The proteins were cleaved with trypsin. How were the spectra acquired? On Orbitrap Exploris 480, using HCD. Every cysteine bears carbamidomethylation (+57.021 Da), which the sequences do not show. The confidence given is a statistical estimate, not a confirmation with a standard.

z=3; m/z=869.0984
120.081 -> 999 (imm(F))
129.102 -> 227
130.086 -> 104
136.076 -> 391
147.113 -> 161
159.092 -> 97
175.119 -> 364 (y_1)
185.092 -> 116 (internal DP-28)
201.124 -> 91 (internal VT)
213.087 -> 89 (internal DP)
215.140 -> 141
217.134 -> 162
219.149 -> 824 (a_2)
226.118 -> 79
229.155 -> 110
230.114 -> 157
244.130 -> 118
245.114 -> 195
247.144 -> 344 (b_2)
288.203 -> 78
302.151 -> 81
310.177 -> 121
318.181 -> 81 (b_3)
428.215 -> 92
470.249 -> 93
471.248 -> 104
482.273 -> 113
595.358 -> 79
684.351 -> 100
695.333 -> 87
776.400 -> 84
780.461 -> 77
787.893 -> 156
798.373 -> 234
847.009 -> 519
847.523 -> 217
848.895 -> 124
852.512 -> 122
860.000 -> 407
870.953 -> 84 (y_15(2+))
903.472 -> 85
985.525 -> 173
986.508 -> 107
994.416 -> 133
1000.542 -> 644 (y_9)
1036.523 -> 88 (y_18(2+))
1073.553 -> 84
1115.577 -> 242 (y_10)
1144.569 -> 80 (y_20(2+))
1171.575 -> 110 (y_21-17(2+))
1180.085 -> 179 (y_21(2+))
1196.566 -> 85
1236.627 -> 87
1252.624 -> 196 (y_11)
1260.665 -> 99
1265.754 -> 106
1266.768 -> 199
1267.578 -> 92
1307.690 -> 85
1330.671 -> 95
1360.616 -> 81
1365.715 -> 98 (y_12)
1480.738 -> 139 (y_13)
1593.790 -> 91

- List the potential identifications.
  1) FVASETTEFIDLHDPATNELVTR (secure)